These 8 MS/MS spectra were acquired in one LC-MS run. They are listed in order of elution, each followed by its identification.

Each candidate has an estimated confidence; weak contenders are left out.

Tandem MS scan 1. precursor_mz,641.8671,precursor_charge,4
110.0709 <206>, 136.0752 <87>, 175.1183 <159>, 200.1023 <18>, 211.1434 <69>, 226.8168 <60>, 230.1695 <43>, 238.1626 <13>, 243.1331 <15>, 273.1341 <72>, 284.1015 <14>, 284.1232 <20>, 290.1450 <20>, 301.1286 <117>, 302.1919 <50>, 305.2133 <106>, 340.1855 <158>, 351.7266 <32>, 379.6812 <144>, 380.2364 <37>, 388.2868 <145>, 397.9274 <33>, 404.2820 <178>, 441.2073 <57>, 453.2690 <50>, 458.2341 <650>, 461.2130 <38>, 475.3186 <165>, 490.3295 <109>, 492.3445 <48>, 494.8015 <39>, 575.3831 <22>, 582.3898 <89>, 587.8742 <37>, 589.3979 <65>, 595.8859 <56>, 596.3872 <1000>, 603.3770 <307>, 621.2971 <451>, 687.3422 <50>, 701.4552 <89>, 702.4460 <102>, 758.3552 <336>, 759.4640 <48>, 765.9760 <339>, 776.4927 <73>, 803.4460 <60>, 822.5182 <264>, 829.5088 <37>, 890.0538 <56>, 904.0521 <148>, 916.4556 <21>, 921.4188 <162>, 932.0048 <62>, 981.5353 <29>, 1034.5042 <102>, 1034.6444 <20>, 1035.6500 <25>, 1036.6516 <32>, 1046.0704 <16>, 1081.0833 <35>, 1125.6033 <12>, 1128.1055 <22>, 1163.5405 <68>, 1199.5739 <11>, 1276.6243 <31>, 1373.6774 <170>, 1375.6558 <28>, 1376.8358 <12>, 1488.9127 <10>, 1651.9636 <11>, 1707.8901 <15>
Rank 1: [+304.2071]-VAQVGK[+304.2071]PLELYHYPADR (prob. 0.99)
What each peak is: [(175.1183, "y1+"), (290.1450, "y2+"), (458.2341, "y4+"), (621.2971, "y5+"), (758.3552, "y6+"), (379.6812, "y6++"), (921.4188, "y7+"), (461.2130, "y7++"), (1034.5042, "y8+"), (1163.5405, "y9+"), (1276.6243, "y10+"), (1373.6774, "y11+"), (687.3422, "y11++"), (932.0048, "y13++"), (981.5353, "y14++"), (1081.0833, "y16++"), (404.2820, "b1+"), (475.3186, "b2+"), (603.3770, "b3+"), (702.4460, "b4+"), (759.4640, "b5+"), (596.3872, "b6++"), (701.4552, "b8++"), (765.9760, "b9++"), (822.5182, "b10++"), (904.0521, "b11++"), (441.2073, "y4-NH3+"), (587.8742, "b6-NH3++"), (575.3831, "a3+"), (200.1023, "internal AQ"), (211.1434, "internal PL"), (243.1331, "internal LE"), (273.1341, "internal YH-CO"), (284.1232, "internal PAD"), (301.1286, "internal YH"), (340.1855, "internal PLE"), (453.2690, "internal PLEL"), (490.3295, "internal GK[+304.2071]"), (589.3979, "internal VGK[+304.2071]"), (110.0709, "Imm-H"), (136.0752, "Imm-Y"), (305.2133, "intact tag")]

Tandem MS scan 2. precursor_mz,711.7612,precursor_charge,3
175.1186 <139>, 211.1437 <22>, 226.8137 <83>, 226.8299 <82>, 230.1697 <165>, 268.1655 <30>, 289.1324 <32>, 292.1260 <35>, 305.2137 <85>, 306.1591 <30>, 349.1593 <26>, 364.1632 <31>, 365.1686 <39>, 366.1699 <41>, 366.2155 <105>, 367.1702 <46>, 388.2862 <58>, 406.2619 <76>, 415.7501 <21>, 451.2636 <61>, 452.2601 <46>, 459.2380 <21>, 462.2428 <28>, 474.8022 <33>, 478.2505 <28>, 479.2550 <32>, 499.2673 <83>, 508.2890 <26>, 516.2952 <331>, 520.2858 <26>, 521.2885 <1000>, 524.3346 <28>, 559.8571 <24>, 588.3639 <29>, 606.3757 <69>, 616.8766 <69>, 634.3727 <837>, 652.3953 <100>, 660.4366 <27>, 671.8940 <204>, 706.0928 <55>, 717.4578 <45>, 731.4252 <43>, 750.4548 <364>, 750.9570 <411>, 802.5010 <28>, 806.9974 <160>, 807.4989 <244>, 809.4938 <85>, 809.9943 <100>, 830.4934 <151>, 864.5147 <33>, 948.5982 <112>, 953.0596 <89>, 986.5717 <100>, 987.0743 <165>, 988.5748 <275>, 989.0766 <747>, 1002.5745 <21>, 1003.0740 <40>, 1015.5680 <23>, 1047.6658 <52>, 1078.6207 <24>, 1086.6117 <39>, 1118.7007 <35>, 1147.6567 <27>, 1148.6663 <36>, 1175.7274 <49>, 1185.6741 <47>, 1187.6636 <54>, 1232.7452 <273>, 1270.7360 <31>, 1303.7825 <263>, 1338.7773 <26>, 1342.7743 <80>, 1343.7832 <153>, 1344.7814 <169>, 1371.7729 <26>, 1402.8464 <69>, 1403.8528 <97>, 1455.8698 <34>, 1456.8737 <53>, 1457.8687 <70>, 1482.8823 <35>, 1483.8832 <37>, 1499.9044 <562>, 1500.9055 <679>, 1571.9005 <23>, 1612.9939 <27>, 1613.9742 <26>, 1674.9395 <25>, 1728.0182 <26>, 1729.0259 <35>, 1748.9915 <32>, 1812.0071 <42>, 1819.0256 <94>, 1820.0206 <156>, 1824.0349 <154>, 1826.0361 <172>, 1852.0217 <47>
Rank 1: [+304.2071]-TDIPVAGGAVK[+304.2071]PLMR (prob. 0.99)
What each peak is: [(175.1186, "y1+"), (306.1591, "y2+"), (516.2952, "y4+"), (948.5982, "y5+"), (474.8022, "y5++"), (1047.6658, "y6+"), (524.3346, "y6++"), (1118.7007, "y7+"), (559.8571, "y7++"), (1175.7274, "y8+"), (588.3639, "y8++"), (1232.7452, "y9+"), (616.8766, "y9++"), (1303.7825, "y10+"), (652.3953, "y10++"), (1402.8464, "y11+"), (1499.9044, "y12+"), (750.4548, "y12++"), (1612.9939, "y13+"), (806.9974, "y13++"), (1728.0182, "y14+"), (864.5147, "y14++"), (406.2619, "b1+"), (521.2885, "b2+"), (634.3727, "b3+"), (731.4252, "b4+"), (830.4934, "b5+"), (1015.5680, "b8+"), (1086.6117, "b9+"), (1185.6741, "b10+"), (809.4938, "b11++"), (289.1324, "y2-NH3+"), (499.2673, "y4-NH3+"), (1482.8823, "y12-NH3+"), (606.3757, "a3+"), (802.5010, "a5+"), (211.1437, "internal IP"), (268.1655, "internal PVA"), (660.4366, "internal GAVK[+304.2071]"), (305.2137, "intact tag"), (750.9570, "y12++ 13C"), (807.4989, "y13++ 13C"), (809.9943, "b11++ 13C"), (1403.8528, "y11+ 13C"), (1483.8832, "y12-NH3+ 13C"), (1500.9055, "y12+ 13C"), (1729.0259, "y14+ 13C")]

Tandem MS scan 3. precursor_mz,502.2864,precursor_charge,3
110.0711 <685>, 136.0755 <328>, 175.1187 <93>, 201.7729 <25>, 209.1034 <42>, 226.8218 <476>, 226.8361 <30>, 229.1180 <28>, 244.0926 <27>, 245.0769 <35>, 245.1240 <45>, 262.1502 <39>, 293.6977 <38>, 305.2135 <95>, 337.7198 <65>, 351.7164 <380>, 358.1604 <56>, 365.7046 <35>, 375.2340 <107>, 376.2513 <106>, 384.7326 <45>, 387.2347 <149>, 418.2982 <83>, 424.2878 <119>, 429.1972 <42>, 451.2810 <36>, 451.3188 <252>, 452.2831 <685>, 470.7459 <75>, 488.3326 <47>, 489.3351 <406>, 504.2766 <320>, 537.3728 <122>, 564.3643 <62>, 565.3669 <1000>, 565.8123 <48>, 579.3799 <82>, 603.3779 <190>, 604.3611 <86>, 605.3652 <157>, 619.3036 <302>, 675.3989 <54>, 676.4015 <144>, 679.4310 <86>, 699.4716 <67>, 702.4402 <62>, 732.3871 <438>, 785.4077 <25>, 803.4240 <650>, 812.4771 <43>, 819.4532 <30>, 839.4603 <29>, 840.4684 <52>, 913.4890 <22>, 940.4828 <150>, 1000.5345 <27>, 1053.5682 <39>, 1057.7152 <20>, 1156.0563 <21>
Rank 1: [+304.2071]-FIHALDELSR (prob. 0.99)
What each peak is: [(175.1187, "y1+"), (262.1502, "y2+"), (375.2340, "y3+"), (504.2766, "y4+"), (619.3036, "y5+"), (732.3871, "y6+"), (803.4240, "y7+"), (940.4828, "y8+"), (470.7459, "y8++"), (1053.5682, "y9+"), (452.2831, "b1+"), (565.3669, "b2+"), (351.7164, "b3++"), (387.2347, "b4++"), (565.8123, "b7++"), (245.1240, "y2-NH3+"), (785.4077, "y7-H2O+"), (424.2878, "a1+"), (537.3728, "a2+"), (209.1034, "internal HA"), (229.1180, "internal LD"), (245.0769, "internal DE"), (358.1604, "internal LDE"), (429.1972, "internal ALDE"), (110.0711, "Imm-H"), (305.2135, "intact tag")]

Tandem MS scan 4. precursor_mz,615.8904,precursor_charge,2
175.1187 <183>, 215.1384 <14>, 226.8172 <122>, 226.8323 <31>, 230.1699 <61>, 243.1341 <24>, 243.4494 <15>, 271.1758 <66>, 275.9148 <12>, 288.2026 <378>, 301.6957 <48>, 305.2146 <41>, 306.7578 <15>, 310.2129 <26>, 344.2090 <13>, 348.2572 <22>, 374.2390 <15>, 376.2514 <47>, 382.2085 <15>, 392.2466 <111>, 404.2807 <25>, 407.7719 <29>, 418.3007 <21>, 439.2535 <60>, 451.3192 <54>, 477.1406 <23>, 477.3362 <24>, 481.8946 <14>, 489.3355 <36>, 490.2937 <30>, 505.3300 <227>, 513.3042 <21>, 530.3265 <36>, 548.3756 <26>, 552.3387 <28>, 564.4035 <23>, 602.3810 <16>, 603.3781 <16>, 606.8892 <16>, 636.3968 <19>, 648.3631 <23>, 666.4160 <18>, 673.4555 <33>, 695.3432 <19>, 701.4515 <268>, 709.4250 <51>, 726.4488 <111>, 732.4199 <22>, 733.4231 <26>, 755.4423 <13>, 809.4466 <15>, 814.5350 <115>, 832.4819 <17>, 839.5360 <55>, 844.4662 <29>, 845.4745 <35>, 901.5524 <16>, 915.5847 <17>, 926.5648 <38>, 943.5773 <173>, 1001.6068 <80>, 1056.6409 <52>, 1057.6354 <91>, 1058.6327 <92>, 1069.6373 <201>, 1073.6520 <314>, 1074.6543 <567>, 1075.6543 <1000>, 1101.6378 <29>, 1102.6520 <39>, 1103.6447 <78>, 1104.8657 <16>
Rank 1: [+304.2071]-SLPVLELR (prob. 0.99)
What each peak is: [(175.1187, "y1+"), (288.2026, "y2+"), (530.3265, "y4+"), (726.4488, "y6+"), (839.5360, "y7+"), (392.2466, "b1+"), (505.3300, "b2+"), (602.3810, "b3+"), (701.4515, "b4+"), (814.5350, "b5+"), (943.5773, "b6+"), (271.1758, "y2-NH3+"), (513.3042, "y4-NH3+"), (709.4250, "y6-NH3+"), (477.3362, "a2+"), (673.4555, "a4+"), (915.5847, "a6+"), (606.8892, "precursor-H2O++"), (310.2129, "internal LPV"), (439.2535, "internal PVLE"), (552.3387, "internal PVLEL"), (305.2146, "intact tag")]

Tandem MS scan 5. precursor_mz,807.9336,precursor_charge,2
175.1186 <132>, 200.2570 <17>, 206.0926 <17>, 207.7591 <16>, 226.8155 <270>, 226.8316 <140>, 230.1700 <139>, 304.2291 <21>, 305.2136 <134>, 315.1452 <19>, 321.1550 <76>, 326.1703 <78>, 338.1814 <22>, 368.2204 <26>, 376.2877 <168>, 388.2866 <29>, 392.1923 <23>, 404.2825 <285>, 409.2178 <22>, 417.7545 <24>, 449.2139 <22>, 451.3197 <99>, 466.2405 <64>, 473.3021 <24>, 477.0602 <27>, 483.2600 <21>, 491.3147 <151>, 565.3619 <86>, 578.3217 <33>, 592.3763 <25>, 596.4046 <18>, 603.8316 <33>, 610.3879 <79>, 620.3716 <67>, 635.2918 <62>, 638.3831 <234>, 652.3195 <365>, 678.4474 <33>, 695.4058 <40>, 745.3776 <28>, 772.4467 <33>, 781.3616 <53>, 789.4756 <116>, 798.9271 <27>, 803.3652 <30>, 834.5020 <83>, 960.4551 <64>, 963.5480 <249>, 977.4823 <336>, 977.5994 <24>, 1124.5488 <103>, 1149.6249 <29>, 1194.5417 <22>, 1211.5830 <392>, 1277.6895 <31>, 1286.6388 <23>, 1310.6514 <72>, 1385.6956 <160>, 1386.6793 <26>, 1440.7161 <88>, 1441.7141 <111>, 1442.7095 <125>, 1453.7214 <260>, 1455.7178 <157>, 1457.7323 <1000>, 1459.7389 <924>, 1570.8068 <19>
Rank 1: [+304.2071]-VSFPVEWGAYR (prob. 0.99)
What each peak is: [(175.1186, "y1+"), (338.1814, "y2+"), (409.2178, "y3+"), (466.2405, "y4+"), (652.3195, "y5+"), (781.3616, "y6+"), (977.4823, "y8+"), (1124.5488, "y9+"), (1211.5830, "y10+"), (404.2825, "b1+"), (491.3147, "b2+"), (638.3831, "b3+"), (834.5020, "b5+"), (963.5480, "b6+"), (1149.6249, "b7+"), (1277.6895, "b9+"), (321.1550, "y2-NH3+"), (392.1923, "y3-NH3+"), (449.2139, "y4-NH3+"), (635.2918, "y5-NH3+"), (960.4551, "y8-NH3+"), (473.3021, "b2-H2O+"), (620.3716, "b3-H2O+"), (376.2877, "a1+"), (610.3879, "a3+"), (798.9271, "precursor-H2O++"), (315.1452, "internal WGA"), (326.1703, "internal PVE"), (305.2136, "intact tag")]

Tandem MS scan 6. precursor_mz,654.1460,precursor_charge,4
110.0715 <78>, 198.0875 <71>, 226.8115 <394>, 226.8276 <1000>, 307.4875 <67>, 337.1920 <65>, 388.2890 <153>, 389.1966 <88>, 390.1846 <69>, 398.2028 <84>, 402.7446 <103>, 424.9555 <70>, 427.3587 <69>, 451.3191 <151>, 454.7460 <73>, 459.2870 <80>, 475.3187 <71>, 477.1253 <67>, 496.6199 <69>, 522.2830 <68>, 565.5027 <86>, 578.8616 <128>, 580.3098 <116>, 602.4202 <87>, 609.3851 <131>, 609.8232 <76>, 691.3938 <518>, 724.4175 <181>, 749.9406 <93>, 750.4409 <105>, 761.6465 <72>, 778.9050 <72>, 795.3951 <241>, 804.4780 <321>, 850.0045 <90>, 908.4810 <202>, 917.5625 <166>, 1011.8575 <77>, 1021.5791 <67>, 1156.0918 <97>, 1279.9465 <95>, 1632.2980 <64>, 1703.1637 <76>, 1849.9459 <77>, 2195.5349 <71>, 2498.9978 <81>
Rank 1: [+304.2071]-GITDILVVDNLK[+304.2071]DGTK[+304.2071] (prob. 0.99)
What each peak is: [(451.3191, "y1+"), (609.3851, "y3+"), (724.4175, "y4+"), (578.8616, "y5++"), (749.9406, "y8++"), (475.3187, "b2+"), (691.3938, "b4+"), (804.4780, "b5+"), (917.5625, "b6+"), (750.4409, "y8++ 13C")]

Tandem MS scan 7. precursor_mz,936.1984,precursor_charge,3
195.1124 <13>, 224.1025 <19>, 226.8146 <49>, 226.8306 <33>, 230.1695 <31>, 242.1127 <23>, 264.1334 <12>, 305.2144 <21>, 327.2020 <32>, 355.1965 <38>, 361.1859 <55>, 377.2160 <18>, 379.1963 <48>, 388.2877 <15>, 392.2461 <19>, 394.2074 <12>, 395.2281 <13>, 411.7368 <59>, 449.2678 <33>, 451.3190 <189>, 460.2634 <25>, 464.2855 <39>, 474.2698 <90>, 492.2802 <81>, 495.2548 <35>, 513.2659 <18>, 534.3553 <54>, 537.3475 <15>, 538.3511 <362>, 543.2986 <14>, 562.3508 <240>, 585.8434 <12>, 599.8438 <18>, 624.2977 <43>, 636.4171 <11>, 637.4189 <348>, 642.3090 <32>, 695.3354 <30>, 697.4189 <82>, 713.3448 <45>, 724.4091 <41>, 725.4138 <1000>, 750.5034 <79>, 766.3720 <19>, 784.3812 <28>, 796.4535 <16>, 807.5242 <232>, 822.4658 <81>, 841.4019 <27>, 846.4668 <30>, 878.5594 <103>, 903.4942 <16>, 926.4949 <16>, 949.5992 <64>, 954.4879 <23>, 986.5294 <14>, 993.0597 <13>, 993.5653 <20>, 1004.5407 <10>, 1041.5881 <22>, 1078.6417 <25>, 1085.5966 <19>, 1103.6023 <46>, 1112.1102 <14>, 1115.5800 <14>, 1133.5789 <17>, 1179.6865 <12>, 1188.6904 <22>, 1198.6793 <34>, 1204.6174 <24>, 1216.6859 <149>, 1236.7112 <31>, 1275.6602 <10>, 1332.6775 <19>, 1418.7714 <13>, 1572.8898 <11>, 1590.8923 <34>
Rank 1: [+304.2071]-SGLYPPPSLPSGLGTEAAGIVSK[+304.2071] (prob. 0.99)
What each peak is: [(451.3190, "y1+"), (538.3511, "y2+"), (637.4189, "y3+"), (750.5034, "y4+"), (807.5242, "y5+"), (878.5594, "y6+"), (949.5992, "y7+"), (1078.6417, "y8+"), (1179.6865, "y9+"), (1236.7112, "y10+"), (1590.8923, "y14+"), (993.0597, "y18++"), (1041.5881, "y19++"), (392.2461, "b1+"), (449.2678, "b2+"), (562.3508, "b3+"), (725.4138, "b4+"), (822.4658, "b5+"), (1103.6023, "b8+"), (1216.6859, "b9+"), (1572.8898, "y14-H2O+"), (1085.5966, "b8-H2O+"), (1198.6793, "b9-H2O+"), (534.3553, "a3+"), (697.4189, "a4+"), (1188.6904, "a9+"), (195.1124, "internal PP"), (224.1025, "internal PSG-H2O"), (242.1127, "internal PSG"), (355.1965, "internal LPSG"), (379.1963, "internal PPPS"), (395.2281, "internal PPSL"), (492.2802, "internal PPPSL"), (513.2659, "internal PSGLGT"), (305.2144, "intact tag"), (993.5653, "y18++ 13C")]

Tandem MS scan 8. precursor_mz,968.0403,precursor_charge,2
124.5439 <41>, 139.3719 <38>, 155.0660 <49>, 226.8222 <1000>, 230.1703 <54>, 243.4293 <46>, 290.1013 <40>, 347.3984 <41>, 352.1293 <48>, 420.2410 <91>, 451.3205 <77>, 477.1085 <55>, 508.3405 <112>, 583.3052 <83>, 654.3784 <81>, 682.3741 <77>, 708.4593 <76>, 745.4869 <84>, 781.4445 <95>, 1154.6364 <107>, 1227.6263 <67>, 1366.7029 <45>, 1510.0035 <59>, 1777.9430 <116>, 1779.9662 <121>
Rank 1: [+304.2071]-DYVVSMLDSLGK[+304.2071] (prob. 0.99)
What each peak is: [(451.3205, "y1+"), (508.3405, "y2+"), (708.4593, "y4+"), (1154.6364, "y8+"), (420.2410, "b1+"), (583.3052, "b2+"), (682.3741, "b3+"), (781.4445, "b4+"), (1227.6263, "b8+"), (654.3784, "a3+")]

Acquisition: For digestion, trypsin was used. Instrument for these spectra: Orbitrap Fusion Lumos.